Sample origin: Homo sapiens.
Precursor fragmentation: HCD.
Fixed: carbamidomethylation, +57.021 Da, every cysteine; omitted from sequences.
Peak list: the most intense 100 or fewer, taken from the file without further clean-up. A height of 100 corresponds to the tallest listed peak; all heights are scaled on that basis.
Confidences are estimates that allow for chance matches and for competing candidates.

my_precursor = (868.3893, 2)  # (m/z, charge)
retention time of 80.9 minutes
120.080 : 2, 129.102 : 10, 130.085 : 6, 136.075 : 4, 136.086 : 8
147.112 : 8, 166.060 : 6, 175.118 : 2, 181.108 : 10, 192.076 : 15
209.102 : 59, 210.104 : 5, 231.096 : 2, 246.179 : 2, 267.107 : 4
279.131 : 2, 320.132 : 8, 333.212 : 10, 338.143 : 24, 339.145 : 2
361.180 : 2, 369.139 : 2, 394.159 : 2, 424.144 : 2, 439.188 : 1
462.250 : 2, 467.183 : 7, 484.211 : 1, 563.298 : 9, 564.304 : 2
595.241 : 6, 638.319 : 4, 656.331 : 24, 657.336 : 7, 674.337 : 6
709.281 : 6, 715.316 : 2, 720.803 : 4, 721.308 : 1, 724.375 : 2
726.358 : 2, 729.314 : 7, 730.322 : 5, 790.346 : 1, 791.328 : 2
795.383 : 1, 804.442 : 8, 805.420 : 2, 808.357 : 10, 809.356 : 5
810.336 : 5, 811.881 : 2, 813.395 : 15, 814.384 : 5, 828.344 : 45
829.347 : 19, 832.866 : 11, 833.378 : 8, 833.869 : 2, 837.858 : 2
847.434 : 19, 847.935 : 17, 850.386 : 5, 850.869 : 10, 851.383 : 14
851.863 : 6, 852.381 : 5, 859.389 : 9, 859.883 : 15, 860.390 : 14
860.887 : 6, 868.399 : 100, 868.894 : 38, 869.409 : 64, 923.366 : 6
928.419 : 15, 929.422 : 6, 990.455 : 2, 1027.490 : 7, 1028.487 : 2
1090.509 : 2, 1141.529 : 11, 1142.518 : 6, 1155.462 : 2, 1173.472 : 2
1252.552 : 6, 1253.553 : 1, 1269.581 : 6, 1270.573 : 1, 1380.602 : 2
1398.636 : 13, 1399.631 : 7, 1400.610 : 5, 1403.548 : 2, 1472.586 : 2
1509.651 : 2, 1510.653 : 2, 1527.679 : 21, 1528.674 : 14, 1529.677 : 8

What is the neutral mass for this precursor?
The neutral mass is 1734.764 Da, from (m/z − 1.00728) × 2.

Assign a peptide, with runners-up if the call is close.
AHEEQNVDSYTESVK
P(correct): 0.99
Alternatives: nothing close

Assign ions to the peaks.
y1 at 147.112, y2 at 246.179, y3 at 333.212, y4 at 462.250, y5 at 563.298, y6 at 726.358, y7 at 813.395, y8 at 928.419, y9 at 1027.490, y10 at 1141.529, y11 at 1269.581, y12 at 1398.636, y13 at 1527.679, y14++ at 832.866, b2 at 209.102, b3 at 338.143, b4 at 467.183, b5 at 595.241, b6 at 709.281, b7 at 808.357, b8 at 923.366, b10 at 1173.472, b12 at 1403.548, y1-H2O at 129.102, y1-NH3 at 130.085, y7-H2O at 795.383, y11-NH3 at 1252.552, y12-H2O at 1380.602, y13-H2O at 1509.651, b3-H2O at 320.132, b7-H2O at 790.346, b7-NH3 at 791.328, b10-H2O at 1155.462, b13-H2O at 1472.586, a2 at 181.108, a4 at 439.188, precursor-H2O++ at 859.389, precursor-NH3++ at 859.883, internal TE at 231.096, internal HE at 267.107, internal YTE at 394.159, immonium Y at 136.075, b2 isotope at 210.104, b3 isotope at 339.145, y5 isotope at 564.304, b7 isotope at 809.356, precursor-NH3++ isotope at 860.390, precursor-NH3++ 2nd isotope at 860.887, y8 isotope at 929.422, y9 isotope at 1028.487, y11-NH3 isotope at 1253.553, y11 isotope at 1270.573, y12 isotope at 1399.631, y13-H2O isotope at 1510.653, y13 isotope at 1528.674, y13 2nd isotope at 1529.677

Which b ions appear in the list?
b2, b3, b4, b5, b6, b7, b8, b10 and b12.

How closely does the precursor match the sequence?
Error in ppm: -3.2 (calculated m/z 868.3921).

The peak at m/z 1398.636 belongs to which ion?
The ion observed at m/z 1398.636 is y12. It represents the last 12 residues (EQNVDSYTESVK), charge 1+.

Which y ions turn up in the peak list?
y1, y2, y3, y4, y5, y6, y7, y8, y9, y10, y11, y12, y13 and y14.